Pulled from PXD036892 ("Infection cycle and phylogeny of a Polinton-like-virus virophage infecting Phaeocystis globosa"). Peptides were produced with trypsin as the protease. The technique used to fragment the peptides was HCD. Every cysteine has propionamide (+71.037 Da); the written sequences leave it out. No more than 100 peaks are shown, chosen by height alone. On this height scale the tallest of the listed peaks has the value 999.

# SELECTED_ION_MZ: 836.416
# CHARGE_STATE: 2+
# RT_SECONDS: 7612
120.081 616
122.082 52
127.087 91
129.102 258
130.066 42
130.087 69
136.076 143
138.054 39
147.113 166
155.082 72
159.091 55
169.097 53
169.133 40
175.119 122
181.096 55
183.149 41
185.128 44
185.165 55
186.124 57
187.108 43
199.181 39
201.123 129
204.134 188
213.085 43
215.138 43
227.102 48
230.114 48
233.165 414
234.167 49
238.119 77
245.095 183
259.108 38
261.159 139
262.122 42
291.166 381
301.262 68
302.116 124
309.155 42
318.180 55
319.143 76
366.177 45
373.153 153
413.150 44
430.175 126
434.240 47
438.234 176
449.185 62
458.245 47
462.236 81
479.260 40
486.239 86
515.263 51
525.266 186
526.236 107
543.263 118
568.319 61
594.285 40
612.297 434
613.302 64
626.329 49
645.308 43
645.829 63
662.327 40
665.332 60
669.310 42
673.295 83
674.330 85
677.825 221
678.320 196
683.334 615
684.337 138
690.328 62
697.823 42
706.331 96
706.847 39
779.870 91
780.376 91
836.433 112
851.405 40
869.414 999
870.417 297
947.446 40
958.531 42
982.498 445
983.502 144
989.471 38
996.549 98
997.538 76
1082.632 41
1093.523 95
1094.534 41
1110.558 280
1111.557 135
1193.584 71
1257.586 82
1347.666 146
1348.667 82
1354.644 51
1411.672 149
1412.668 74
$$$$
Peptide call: IFGPM(+15.99)QLWASSFSGK [near certain]
PTMs: oxidation on M5; Chemical formula: C78H114N18O21S; Calculated mass: 1670.8127 Da; Measured neutral mass: 1670.817 Da; Residues the ladder does not order: none
Ions assigned: 120.081: immonium F; 127.087: internal-GP-CO; 129.102: y(1)-H2O; 130.087: y(1)-NH3; 147.113: y(1); 155.082: internal-GP; 159.091: immonium W; 186.124: y(2)-H2O; 187.108: y(2)-NH3; 204.134: y(2); 233.165: a(2); 234.167: a(2) isotope; 245.095: internal-PM(+15.99); 261.159: b(2); 291.166: y(3); 302.116: internal-GPM(+15.99); 318.180: b(3); 373.153: internal-PM(+15.99)Q; 430.175: internal-GPM(+15.99)Q; 438.234: y(4); 449.185: internal-FGPM(+15.99); 486.239: internal-PM(+15.99)QL; 525.266: y(5); 594.285: y(6)-H2O; 612.297: y(6); 613.302: y(6) isotope; 626.329: b(6)-CH4SO; 645.829: y(12)-CH4SO++; 662.327: a(6); 669.310: y(12)-NH3++; 673.295: b(6)-NH3; 677.825: y(12)++; 678.320: y(12)++ isotope; 683.334: y(7); 684.337: y(7) isotope; 690.328: b(6); 697.823: y(13)-NH3++; 706.331: y(13)++; 779.870: y(14)++; 780.376: y(14)++ isotope; 851.405: y(8)-H2O; 869.414: y(8); 870.417: y(8) isotope; 982.498: y(9); 983.502: y(9) isotope; 1093.523: y(10)-NH3; 1094.534: y(10)-NH3 isotope; 1110.558: y(10); 1111.557: y(10) isotope; 1257.586: y(11); 1347.666: y(13)-CH4SO; 1348.667: y(13)-CH4SO isotope; 1354.644: y(12); 1411.672: y(13); 1412.668: y(13) isotope